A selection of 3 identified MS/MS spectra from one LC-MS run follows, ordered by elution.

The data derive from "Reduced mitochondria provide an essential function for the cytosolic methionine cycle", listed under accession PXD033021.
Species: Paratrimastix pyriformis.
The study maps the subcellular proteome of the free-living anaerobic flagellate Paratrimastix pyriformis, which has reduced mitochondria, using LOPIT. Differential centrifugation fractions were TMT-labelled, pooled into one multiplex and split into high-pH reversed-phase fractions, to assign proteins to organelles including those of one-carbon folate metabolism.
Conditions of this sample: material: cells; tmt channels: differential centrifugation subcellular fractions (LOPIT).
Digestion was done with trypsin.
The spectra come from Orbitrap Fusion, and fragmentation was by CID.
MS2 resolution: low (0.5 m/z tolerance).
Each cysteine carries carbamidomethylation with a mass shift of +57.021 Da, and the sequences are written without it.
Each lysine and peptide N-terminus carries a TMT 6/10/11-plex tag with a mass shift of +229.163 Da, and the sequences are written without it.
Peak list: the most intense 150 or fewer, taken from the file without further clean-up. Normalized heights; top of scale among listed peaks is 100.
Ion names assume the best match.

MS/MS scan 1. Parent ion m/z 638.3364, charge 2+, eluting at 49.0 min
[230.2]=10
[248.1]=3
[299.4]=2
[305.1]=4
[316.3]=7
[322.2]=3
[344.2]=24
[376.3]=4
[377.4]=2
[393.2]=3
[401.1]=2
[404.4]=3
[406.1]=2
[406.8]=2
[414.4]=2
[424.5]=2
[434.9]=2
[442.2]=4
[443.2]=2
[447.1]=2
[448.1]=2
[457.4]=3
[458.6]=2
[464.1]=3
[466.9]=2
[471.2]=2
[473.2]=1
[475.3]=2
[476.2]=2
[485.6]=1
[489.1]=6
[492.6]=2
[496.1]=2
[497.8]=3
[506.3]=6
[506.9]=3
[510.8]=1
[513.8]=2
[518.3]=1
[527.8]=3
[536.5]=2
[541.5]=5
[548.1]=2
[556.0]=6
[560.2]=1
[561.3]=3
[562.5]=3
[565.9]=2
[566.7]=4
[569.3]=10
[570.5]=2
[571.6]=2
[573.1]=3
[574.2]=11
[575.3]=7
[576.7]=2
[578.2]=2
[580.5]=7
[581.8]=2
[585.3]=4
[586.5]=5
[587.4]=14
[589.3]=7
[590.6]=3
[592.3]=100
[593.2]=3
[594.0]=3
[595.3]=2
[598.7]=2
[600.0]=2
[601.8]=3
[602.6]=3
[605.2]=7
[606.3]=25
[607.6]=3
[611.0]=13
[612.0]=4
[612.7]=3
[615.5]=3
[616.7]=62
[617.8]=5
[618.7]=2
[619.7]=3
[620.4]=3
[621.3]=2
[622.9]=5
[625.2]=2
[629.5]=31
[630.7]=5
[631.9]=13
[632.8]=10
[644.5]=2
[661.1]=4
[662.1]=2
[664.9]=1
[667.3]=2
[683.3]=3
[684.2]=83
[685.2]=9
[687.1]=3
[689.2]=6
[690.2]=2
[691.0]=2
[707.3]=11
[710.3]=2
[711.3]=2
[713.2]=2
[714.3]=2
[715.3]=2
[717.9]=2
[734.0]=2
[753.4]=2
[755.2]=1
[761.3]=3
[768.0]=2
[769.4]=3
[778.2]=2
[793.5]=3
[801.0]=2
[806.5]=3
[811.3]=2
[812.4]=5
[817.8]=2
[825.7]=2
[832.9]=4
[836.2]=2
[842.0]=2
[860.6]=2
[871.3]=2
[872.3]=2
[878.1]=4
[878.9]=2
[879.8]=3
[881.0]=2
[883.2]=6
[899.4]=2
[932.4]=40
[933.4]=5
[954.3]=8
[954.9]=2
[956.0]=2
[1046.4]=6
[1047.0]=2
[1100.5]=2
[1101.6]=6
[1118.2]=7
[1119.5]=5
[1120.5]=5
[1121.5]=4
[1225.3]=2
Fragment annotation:
322.2,y(2)
344.2,b(1)
393.2,y(3)
464.1,y(4)
569.3,b(3)
570.5,b(3) 13C
574.2,y(5)-H2O
592.3,y(5)
593.2,y(5) 13C
629.5,precursor-H2O²⁺
667.3,b(4)-NH3
684.2,b(4)
685.2,b(4) 13C
707.3,y(6)
812.4,b(5)
883.2,b(6)
932.4,y(8)
933.4,y(8) 13C
954.3,b(7)
Candidates, best first:
1) NPQN(+0.98)QAAFR: 99%
Modified residues: deamidation on N4; Precursor mass error: +0.9 ppm; Taxon: Paratrimastix pyriformis; Order taken from the database: P2-Q3, F8-R9

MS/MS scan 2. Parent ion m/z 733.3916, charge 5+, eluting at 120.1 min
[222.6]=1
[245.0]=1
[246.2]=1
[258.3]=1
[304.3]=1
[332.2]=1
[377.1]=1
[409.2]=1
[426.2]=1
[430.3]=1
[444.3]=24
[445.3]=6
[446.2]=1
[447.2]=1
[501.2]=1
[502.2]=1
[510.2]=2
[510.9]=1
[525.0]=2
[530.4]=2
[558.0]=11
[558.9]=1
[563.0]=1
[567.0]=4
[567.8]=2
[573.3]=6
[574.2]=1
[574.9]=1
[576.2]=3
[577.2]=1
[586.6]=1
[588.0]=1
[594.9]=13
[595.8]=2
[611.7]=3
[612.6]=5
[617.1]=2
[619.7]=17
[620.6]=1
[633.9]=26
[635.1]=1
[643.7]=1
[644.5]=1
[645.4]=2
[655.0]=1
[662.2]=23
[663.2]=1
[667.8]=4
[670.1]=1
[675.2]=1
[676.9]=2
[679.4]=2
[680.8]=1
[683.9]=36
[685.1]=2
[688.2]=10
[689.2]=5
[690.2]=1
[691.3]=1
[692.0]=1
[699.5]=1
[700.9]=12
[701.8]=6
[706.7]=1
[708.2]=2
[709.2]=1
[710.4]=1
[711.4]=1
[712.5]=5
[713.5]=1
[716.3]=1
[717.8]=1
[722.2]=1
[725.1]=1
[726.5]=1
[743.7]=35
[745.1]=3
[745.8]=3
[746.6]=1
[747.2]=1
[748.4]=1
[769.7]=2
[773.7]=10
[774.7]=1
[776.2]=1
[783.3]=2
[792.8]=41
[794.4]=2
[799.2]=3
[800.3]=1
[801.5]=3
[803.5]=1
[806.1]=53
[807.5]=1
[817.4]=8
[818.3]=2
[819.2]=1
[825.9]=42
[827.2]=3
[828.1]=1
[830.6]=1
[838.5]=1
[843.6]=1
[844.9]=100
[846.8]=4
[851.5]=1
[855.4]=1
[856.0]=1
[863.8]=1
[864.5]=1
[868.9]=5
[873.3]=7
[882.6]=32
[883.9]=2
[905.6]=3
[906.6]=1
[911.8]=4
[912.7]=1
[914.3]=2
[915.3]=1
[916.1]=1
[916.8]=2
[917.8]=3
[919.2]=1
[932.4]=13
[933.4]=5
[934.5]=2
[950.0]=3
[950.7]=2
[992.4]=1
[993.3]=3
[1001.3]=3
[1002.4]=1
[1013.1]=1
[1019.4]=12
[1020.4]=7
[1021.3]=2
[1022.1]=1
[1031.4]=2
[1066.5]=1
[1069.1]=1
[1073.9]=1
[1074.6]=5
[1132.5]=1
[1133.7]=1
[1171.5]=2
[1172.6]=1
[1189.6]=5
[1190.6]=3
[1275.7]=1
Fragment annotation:
444.3,y(4)
573.3,y(5)
574.2,y(5) 13C
688.2,y(6)
689.2,y(6) 13C
817.4,y(7)
818.3,y(7) 13C
905.6,a(6)
932.4,y(8)
933.4,y(8) 13C
993.3,b(15)²⁺
1001.3,y(9)-H2O
1002.4,y(9)-H2O 13C
1019.4,y(9)
1020.4,y(9) 13C
1189.6,y(11)
1190.6,y(11) 13C
Candidates, best first:
1) RSIPHLTQLAHEFPQVQFLGISDEDEPTAR as its M+2 isotope: 85%
Modified residues: only the fixed ones; Taxon: Paratrimastix pyriformis; Order taken from the database: R1-Q15, V16-L19, G20-I21, P27-R30

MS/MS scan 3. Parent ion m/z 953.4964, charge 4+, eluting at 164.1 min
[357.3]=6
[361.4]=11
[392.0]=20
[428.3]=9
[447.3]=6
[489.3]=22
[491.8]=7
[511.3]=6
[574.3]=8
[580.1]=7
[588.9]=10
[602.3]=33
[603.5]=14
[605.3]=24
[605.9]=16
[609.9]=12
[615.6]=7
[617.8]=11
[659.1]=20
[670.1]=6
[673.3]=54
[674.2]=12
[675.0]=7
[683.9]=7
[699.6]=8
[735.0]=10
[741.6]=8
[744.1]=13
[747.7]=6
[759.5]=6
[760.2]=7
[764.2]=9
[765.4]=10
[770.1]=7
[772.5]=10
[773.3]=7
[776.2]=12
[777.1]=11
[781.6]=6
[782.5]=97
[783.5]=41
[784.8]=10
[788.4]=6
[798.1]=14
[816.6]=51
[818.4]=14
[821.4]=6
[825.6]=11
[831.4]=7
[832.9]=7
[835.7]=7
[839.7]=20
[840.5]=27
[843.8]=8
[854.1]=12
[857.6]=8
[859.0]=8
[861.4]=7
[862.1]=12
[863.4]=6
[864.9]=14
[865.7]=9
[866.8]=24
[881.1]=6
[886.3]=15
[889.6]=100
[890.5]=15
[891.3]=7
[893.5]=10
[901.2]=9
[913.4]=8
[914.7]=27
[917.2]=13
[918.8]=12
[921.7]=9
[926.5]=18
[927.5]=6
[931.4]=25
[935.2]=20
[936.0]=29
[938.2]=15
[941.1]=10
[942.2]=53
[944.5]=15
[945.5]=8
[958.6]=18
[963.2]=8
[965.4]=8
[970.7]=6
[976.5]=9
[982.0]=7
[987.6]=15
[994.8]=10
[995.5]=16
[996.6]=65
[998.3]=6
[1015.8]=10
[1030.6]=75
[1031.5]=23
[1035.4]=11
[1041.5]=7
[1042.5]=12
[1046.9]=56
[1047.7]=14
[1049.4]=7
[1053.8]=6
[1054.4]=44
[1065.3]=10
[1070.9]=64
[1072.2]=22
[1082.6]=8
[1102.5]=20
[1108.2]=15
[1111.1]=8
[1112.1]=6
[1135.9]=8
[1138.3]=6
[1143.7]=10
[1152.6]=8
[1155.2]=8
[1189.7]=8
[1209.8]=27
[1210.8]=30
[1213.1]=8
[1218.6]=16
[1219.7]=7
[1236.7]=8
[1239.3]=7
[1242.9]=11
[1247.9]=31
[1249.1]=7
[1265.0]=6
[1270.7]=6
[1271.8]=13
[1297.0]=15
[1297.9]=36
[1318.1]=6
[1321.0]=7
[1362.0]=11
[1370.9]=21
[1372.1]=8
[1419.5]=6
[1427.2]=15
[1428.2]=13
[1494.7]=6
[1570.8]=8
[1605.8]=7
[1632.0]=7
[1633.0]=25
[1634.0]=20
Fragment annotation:
361.4,y(3)
489.3,y(4)
602.3,y(5)
673.3,y(6)
674.2,y(6) 13C
772.5,y(7)
889.6,b(15)²⁺
958.6,y(9)
996.6,b(17)²⁺
1054.4,b(18)²⁺
1082.6,b(19)²⁺
1111.1,b(20)²⁺
1218.6,y(11)
1219.7,y(11) 13C
1247.9,b(23)²⁺
1370.9,b(25)²⁺
1427.2,b(26)²⁺
Candidates, best first:
1) ITLPDGTHLGN(+0.98)TDIVTLDGGSGEVFLGEVAIQDAR: 85%
Modified residues: deamidation on N11; Precursor mass error: +1.0 ppm; Taxon: Paratrimastix pyriformis; Order taken from the database: I1-V15, T16-L17, S21-E23, G27-E28, D33-R35